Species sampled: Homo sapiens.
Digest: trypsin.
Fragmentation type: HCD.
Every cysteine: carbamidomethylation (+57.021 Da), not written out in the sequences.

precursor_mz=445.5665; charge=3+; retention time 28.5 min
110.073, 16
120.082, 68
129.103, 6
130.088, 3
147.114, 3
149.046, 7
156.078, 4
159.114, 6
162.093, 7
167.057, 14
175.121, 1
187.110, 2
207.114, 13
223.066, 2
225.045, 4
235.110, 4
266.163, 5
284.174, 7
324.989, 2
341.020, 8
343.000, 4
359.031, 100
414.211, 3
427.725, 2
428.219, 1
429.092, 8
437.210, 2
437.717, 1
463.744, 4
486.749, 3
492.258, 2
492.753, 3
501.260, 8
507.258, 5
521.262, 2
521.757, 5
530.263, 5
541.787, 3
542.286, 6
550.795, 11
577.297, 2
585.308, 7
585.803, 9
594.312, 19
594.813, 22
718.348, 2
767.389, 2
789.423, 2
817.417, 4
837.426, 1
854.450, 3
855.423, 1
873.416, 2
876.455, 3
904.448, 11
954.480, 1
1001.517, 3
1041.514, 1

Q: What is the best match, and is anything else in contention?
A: FSVFYRNHHK
Posterior probability: 99%

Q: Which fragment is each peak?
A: y1 147.114; y2 284.174; y6 854.450; y6++ 427.725; y7 1001.517; y7++ 501.260; y8++ 550.795; y9++ 594.312; b2 235.110; y1-H2O 129.103; y1-NH3 130.088; y2-H2O 266.163; y6-NH3 837.426; y7-NH3++ 492.753; y8-NH3++ 542.286; y9-H2O++ 585.308; y9-NH3++ 585.803; a2 207.114; int SV-CO 159.114; int SV 187.110; imm(H) 110.073; imm(F) 120.082; y9++ isotope 594.813

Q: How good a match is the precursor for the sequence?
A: m/z calculated: 445.5633. Resulting error: +7.2 ppm.